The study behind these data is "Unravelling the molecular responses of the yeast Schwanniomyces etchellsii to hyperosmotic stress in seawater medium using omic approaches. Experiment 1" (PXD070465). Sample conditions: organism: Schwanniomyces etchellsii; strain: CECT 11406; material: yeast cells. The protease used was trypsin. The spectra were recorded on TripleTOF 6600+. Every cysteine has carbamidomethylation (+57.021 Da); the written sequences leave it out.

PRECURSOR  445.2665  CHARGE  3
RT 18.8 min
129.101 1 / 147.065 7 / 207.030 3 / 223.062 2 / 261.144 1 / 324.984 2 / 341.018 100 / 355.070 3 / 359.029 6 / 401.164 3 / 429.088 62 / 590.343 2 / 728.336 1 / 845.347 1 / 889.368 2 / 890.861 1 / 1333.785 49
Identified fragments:
- 1333.79: precursor
- 590.34: y4-NH3
Sequences that fit: {"RIAWTVLYRR": "60%"}
Neutral mass: 1332.778 Da